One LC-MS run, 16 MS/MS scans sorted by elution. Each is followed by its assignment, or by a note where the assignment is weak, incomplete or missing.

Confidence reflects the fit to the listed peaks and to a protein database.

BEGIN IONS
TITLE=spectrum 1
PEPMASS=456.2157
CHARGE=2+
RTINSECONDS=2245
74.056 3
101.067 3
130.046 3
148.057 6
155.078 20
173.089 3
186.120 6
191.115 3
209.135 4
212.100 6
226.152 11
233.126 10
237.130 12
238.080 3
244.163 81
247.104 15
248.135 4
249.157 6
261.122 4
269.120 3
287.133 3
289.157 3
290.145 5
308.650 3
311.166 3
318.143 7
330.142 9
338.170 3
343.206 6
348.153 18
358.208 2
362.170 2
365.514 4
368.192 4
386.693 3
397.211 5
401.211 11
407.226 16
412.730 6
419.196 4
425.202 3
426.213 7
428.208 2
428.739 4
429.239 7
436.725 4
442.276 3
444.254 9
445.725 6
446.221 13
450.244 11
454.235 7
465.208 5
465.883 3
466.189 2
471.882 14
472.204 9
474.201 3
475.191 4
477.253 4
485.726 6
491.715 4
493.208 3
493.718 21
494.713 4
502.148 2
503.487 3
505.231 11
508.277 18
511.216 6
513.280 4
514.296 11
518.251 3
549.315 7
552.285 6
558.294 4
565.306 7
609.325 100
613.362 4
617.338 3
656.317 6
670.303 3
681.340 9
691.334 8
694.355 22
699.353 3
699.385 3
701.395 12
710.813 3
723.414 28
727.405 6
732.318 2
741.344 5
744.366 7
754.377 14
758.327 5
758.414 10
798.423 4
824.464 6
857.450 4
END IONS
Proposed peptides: not identified

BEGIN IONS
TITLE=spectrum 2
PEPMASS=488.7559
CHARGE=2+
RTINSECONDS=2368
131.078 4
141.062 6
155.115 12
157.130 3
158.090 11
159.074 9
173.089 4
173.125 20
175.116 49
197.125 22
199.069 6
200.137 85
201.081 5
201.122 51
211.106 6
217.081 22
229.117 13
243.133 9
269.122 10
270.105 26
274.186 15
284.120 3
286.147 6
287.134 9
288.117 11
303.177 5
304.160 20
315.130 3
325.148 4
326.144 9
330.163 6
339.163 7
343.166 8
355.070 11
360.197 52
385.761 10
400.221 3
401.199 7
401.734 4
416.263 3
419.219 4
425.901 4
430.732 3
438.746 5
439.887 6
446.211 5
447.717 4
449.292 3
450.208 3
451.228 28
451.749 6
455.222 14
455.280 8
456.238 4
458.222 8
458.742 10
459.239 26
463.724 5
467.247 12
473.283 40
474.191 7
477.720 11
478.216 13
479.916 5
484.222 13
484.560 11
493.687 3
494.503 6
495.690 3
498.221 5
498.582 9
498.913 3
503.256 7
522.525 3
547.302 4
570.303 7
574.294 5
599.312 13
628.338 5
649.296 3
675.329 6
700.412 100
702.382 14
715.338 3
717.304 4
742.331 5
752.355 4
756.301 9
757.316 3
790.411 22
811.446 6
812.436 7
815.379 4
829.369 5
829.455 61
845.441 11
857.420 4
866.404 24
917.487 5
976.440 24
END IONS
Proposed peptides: unidentified

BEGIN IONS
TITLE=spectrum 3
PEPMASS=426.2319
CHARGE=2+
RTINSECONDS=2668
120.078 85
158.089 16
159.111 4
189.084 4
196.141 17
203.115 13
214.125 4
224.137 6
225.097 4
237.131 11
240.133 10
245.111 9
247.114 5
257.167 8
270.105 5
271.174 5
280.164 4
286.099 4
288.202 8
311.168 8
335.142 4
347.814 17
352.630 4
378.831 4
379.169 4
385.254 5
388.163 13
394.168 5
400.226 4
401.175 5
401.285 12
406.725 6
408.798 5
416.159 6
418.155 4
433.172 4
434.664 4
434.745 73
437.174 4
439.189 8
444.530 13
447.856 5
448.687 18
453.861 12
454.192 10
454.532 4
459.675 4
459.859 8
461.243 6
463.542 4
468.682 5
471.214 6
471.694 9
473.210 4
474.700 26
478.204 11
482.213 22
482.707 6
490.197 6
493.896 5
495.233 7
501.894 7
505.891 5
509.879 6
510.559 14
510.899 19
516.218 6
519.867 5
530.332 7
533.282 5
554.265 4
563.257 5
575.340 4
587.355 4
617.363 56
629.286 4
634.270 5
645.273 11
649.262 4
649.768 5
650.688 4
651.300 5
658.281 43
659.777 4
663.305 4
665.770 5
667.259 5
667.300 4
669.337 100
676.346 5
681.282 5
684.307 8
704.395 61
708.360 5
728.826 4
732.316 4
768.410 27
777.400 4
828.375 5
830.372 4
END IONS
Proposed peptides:
1. FSSEIIR	0.90
Intensity explained: 14%
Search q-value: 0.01
Protein match: Bifunctional phosphoglucose/phosphomannose isomerase (CPM_0635, A0A1N5TS54)
Residues: 260-266
Assignments: 271.174 is y2-NH3+ | 288.202 is y2+ | 401.285 is y3+ | 433.172 is b4-H2O+ | 530.332 is y4+ | 617.363 is y5+ | 704.395 is y6+

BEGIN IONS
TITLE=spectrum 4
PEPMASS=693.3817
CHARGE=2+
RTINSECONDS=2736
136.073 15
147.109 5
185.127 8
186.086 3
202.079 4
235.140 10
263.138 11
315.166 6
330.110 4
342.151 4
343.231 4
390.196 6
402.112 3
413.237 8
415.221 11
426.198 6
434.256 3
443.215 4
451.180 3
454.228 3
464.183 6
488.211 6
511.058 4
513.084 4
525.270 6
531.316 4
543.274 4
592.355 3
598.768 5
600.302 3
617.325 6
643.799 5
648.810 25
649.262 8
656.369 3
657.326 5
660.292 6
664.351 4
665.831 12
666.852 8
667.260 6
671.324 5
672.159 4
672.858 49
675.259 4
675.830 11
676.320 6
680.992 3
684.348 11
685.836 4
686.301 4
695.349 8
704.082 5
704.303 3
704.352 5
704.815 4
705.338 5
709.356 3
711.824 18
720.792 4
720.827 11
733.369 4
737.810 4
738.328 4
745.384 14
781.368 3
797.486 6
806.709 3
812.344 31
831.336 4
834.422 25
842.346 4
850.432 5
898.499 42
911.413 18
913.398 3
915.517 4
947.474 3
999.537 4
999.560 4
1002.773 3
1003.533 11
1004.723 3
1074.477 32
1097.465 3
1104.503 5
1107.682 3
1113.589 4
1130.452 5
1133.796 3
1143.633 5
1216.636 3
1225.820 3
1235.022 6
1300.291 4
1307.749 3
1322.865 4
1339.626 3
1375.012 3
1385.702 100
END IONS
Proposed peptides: unknown

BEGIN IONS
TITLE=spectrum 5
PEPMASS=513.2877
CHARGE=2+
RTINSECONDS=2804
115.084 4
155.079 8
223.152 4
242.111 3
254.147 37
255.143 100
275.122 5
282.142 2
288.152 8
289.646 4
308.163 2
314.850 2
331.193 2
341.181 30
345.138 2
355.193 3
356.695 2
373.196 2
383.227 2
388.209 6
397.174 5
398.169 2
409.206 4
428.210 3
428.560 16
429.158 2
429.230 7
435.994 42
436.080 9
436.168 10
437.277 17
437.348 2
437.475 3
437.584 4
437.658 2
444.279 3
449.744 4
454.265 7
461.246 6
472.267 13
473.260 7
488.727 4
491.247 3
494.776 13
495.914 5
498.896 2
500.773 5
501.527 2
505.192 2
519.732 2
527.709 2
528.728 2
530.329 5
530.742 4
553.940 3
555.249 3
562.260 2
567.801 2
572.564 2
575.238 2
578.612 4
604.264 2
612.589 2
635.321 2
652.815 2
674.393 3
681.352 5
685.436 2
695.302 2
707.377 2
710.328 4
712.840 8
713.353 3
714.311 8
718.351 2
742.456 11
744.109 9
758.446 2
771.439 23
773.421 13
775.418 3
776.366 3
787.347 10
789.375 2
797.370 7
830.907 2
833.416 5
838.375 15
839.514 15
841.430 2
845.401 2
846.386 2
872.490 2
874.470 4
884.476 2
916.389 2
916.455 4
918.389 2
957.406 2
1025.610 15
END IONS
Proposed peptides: not identified

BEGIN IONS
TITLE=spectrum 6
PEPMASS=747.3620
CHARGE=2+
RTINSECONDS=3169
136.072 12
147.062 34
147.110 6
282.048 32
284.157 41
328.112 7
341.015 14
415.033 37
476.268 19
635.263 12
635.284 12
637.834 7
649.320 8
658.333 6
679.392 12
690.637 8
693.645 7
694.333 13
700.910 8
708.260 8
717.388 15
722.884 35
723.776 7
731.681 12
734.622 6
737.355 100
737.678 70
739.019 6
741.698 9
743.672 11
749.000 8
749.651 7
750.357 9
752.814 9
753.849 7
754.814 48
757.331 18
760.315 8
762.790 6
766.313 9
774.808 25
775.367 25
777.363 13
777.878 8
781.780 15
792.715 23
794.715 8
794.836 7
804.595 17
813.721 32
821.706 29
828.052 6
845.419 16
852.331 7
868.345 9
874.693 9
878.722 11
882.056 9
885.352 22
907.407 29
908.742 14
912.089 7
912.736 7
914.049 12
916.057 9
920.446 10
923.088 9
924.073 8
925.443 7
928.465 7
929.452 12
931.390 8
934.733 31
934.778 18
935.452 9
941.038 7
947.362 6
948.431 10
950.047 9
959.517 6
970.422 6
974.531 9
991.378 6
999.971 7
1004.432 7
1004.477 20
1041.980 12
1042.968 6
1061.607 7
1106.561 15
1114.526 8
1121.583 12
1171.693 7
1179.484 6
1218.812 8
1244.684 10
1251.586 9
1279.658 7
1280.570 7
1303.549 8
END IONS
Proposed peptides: no confident match

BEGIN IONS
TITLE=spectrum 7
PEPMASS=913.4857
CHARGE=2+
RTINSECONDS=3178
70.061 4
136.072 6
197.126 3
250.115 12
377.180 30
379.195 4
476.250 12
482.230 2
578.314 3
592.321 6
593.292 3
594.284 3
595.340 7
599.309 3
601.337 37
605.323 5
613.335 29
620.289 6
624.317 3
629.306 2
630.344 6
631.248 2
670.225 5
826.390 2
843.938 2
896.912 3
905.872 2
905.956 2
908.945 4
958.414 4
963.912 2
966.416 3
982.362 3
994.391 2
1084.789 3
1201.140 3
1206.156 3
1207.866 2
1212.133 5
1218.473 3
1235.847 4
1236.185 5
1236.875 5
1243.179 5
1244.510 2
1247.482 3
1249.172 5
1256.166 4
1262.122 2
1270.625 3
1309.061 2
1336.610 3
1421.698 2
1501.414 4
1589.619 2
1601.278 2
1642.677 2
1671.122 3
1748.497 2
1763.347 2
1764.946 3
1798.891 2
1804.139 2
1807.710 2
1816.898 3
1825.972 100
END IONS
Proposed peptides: unknown

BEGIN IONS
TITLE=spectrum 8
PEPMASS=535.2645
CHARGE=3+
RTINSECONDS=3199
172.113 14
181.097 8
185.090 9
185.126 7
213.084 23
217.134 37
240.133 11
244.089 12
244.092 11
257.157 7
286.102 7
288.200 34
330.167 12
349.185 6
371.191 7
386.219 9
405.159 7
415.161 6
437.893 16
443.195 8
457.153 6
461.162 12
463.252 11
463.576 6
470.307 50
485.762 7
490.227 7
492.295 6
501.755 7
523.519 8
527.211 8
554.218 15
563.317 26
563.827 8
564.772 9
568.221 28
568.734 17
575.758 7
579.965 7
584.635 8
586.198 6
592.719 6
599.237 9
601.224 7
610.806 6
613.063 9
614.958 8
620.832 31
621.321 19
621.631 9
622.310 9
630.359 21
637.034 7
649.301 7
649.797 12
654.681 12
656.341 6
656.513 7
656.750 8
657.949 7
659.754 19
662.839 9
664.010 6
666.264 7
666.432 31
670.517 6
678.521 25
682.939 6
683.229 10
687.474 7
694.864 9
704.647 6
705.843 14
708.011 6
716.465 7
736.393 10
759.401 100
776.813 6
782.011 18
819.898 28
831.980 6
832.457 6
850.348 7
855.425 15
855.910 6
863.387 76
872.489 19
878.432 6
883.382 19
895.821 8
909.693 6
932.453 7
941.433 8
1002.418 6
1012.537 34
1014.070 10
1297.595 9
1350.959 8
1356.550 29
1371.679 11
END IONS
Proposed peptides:
1. ESFDLSVNHSVLEK	0.50
Assignments: 461.162 is b4-H2O+ | 463.252 is y8++ | 563.317 is y10++ | 620.832 is y11++ | 1012.537 is y9+

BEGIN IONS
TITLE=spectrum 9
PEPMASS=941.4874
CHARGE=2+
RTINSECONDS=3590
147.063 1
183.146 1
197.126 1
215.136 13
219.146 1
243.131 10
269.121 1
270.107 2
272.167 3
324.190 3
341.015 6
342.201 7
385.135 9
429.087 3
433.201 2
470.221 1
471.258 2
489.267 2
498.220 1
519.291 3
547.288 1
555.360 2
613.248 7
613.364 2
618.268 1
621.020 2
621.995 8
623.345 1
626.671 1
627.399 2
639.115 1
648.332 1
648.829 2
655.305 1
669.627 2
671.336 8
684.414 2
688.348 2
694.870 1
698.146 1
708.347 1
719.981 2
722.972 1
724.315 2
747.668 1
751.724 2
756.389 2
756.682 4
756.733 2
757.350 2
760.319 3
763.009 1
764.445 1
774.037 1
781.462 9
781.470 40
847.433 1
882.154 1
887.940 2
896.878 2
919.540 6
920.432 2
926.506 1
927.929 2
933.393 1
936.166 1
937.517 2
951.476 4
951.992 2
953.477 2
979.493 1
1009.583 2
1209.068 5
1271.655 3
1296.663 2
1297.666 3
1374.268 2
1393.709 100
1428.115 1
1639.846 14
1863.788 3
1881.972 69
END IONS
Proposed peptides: no reliable match

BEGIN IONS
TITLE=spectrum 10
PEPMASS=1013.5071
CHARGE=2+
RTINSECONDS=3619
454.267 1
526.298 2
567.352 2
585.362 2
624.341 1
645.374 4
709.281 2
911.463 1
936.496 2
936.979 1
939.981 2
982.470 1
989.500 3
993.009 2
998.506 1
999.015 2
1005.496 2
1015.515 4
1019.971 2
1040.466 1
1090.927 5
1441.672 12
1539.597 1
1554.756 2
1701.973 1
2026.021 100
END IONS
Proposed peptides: unidentified

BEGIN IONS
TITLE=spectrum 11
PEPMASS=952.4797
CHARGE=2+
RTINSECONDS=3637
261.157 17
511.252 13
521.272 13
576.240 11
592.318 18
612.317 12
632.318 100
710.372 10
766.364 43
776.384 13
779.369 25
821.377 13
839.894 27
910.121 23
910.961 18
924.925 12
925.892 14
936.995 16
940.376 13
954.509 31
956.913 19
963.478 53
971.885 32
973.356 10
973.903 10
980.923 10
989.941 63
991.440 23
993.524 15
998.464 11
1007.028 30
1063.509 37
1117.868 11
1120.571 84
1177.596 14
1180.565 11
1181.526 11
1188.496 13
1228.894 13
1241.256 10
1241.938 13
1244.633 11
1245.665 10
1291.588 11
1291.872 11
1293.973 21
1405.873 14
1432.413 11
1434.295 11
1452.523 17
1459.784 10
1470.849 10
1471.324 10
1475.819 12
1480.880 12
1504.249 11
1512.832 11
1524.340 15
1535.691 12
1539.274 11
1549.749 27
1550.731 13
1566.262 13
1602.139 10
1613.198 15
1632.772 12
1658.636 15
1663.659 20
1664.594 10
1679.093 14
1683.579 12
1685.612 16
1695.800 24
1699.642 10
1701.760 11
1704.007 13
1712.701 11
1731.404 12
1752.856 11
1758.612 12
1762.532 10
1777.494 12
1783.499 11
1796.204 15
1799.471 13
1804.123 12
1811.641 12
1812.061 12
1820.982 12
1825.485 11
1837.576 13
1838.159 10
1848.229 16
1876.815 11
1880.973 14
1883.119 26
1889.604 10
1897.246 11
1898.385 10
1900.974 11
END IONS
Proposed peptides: no peptide assigned

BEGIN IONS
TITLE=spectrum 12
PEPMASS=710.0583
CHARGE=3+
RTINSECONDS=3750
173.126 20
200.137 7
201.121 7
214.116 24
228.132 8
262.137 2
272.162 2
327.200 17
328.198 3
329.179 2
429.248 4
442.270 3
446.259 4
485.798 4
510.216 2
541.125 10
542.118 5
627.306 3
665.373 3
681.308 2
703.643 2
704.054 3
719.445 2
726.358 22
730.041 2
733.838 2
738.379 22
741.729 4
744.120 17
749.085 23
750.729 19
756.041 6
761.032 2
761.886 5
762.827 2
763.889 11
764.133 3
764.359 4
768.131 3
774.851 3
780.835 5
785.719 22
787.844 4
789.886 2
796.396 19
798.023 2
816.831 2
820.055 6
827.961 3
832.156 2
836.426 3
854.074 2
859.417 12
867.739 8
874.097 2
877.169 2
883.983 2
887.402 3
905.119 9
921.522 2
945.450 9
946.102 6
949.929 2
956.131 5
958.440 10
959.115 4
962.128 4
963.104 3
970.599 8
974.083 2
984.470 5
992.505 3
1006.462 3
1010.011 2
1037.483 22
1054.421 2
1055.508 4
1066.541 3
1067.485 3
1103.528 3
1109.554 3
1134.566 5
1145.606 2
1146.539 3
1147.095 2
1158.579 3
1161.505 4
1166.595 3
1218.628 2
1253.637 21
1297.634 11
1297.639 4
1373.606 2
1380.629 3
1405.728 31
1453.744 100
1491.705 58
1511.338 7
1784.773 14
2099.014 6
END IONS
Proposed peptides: no peptide assigned

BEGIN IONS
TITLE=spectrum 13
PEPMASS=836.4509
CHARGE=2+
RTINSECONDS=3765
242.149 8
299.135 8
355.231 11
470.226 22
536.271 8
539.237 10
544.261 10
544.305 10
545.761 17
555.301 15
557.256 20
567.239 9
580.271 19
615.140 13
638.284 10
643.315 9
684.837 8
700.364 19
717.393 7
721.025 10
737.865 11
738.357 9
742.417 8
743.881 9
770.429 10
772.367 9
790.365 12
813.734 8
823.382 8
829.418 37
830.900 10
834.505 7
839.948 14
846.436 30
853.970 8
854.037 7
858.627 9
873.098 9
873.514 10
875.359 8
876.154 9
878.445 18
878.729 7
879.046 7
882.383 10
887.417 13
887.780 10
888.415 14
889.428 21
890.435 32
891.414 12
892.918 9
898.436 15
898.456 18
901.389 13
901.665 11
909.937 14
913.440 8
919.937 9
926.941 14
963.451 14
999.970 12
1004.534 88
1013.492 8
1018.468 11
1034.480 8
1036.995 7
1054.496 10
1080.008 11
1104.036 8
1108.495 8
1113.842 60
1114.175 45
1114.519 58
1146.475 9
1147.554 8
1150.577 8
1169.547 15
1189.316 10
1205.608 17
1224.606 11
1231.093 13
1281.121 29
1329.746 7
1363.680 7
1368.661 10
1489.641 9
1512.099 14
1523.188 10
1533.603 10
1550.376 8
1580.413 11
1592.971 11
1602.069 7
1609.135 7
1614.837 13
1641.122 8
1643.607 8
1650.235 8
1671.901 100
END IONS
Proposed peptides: no confident match

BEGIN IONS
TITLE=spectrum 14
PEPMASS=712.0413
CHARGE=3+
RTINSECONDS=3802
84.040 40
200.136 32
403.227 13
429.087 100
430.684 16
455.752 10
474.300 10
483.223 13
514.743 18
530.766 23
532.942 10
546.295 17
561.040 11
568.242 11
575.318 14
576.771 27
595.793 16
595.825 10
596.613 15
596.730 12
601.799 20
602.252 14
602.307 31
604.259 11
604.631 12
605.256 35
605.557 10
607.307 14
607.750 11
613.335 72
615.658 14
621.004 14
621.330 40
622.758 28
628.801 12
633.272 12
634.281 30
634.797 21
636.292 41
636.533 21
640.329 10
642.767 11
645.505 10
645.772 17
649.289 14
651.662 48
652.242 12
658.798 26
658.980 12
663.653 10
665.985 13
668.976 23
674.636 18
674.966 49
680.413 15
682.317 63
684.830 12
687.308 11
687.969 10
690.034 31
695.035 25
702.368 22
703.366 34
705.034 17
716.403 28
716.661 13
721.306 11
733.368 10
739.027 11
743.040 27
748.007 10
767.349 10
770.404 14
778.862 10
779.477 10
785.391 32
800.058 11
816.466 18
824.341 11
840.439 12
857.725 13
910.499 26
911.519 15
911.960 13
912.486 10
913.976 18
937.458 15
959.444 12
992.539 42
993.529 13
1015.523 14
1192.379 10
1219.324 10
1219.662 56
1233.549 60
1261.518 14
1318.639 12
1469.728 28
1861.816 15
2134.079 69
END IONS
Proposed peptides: unknown

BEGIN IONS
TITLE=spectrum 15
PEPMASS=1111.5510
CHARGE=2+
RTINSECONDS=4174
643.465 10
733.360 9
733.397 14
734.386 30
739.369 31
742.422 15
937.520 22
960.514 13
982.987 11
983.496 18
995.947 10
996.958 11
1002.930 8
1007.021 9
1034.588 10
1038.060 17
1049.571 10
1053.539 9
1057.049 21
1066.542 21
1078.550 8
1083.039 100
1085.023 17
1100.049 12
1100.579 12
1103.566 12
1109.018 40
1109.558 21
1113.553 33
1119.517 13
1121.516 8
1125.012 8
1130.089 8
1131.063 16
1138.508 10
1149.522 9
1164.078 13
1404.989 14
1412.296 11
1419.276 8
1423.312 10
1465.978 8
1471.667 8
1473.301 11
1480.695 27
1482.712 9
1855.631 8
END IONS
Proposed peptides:
1. IISELWPSGEGIYIDDASTR	0.50
Assignments: 742.422 is b6+ | 1053.539 is y9+ | 1480.695 is y14+

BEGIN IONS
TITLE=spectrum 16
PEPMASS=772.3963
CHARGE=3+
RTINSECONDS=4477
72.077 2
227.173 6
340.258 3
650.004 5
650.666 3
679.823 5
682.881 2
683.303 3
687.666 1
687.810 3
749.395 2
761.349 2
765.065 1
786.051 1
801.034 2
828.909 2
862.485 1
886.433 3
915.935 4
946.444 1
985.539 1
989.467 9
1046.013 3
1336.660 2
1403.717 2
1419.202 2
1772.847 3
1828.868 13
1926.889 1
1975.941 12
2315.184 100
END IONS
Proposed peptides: not identified

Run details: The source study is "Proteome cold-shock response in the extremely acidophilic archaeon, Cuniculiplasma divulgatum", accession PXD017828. Organism(s): Cuniculiplasma divulgatum. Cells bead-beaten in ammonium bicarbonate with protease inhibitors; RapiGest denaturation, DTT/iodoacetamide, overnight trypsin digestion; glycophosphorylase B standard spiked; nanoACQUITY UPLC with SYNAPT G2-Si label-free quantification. Recorded for this sample: strain: S5 (JCM 30642T); material: cells; medium: modified DSMZ medium 88. The protease here was trypsin.